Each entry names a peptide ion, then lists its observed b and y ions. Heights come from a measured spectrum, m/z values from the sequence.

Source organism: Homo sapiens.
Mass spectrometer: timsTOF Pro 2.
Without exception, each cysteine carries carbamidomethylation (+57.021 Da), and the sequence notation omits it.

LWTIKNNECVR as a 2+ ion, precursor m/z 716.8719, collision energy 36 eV
-----
1) MZ 401.218 INT 47 (b3)
2) MZ 677.304 INT 49 (y5)
3) MZ 791.346 INT 100 (y6)
4) MZ 919.441 INT 75 (y7)
5) MZ 1133.573 INT 21 (y9)
-----

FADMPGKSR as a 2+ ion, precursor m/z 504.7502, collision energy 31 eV
-----
1) MZ 219.113 INT 9 (b2)
2) MZ 262.151 INT 12 (y2)
3) MZ 334.140 INT 46 (b3)
4) MZ 390.246 INT 11 (y3)
5) MZ 447.267 INT 20 (y4)
6) MZ 544.320 INT 100 (y5)
7) MZ 675.361 INT 18 (y6)
8) MZ 790.388 INT 23 (y7)
9) MZ 861.425 INT 6 (y8)
-----

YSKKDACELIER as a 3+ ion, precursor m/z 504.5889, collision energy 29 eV
-----
1) MZ 304.162 INT 86 (y2)
2) MZ 311.663 INT 55 (b5(2+))
3) MZ 417.246 INT 44 (y3)
4) MZ 491.719 INT 42 (b8(2+))
5) MZ 507.293 INT 24 (b4)
6) MZ 530.330 INT 97 (y4)
7) MZ 567.285 INT 43 (y9(2+))
8) MZ 622.320 INT 54 (b5)
9) MZ 631.332 INT 37 (y10(2+))
10) MZ 659.372 INT 77 (y5)
11) MZ 674.848 INT 53 (y11(2+))
12) MZ 693.357 INT 9 (b6)
13) MZ 819.403 INT 33 (y6)
14) MZ 853.387 INT 52 (b7)
15) MZ 890.440 INT 20 (y7)
16) MZ 982.430 INT 9 (b8)
17) MZ 1005.467 INT 100 (y8)
18) MZ 1133.562 INT 13 (y9)
-----

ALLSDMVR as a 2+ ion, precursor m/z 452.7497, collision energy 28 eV
-----
1) MZ 405.228 INT 89 (y3)
2) MZ 520.255 INT 100 (y4)
3) MZ 607.287 INT 79 (y5)
4) MZ 720.371 INT 94 (y6)
5) MZ 833.455 INT 21 (y7)
-----

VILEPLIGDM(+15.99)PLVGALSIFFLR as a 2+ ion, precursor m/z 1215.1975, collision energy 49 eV
-----
1) MZ 326.244 INT 41 (b3)
2) MZ 435.271 INT 88 (y3)
3) MZ 455.286 INT 83 (b4)
4) MZ 665.423 INT 88 (b6)
5) MZ 778.507 INT 80 (b7)
6) MZ 950.556 INT 100 (b9)
-----